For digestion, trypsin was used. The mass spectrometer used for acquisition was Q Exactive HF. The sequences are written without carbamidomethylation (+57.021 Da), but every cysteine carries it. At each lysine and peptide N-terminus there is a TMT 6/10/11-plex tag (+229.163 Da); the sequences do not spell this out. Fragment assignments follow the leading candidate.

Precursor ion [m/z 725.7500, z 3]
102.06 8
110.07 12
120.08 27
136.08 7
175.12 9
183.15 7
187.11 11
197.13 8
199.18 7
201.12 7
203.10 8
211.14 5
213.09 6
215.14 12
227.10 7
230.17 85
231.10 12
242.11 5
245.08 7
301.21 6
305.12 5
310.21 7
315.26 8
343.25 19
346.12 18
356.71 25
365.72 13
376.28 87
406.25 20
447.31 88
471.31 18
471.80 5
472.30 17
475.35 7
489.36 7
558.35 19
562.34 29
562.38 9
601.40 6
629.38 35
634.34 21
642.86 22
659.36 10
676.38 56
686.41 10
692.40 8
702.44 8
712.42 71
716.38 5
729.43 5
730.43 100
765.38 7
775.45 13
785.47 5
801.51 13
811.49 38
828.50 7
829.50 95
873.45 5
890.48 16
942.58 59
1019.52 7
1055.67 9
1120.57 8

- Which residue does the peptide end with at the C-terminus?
  Lysine, symbol K.

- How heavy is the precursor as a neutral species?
  2174.228 Da, i.e. (m/z − 1.00728) × 3.

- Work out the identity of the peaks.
  m/z 376.28: y1 +K
m/z 447.31: y2 +A
m/z 562.34: y3 +D
m/z 676.38: y4 +N
m/z 775.45: y5 +V
m/z 890.48: y6 +D
m/z 1019.52: y7 +E
m/z 1120.57: y8 +T
m/z 343.25: b1 +I
m/z 471.31: b2 +Q
m/z 558.35: b3 +S
m/z 629.38: b4 +A
m/z 730.43: b5 +T
m/z 829.50: b6 +V
m/z 942.58: b7 +L
m/z 1055.67: b8 +L
m/z 659.36: y4-17
m/z 873.45: y6-17
m/z 712.42: b5-18
m/z 811.49: b6-18
m/z 315.26: a1
m/z 702.44: a5
m/z 801.51: a6
m/z 197.13: LT-18 internal
m/z 201.12: TV internal
m/z 203.10: TE-28 internal
m/z 213.09: TE-18 internal
m/z 215.14: LT internal
m/z 231.10: TE internal
m/z 245.08: ED internal
m/z 346.12: TED internal
m/z 102.06: immonium E
m/z 230.17: cleaved tag

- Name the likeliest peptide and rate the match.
  IQSATVLLTEDVNDAK (firm)

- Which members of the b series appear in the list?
  b1, b2, b3, b4, b5, b6, b7 and b8.

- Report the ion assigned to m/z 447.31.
  That's y2 at m/z 447.31, in other words the last 2 residues (AK), charge 1+.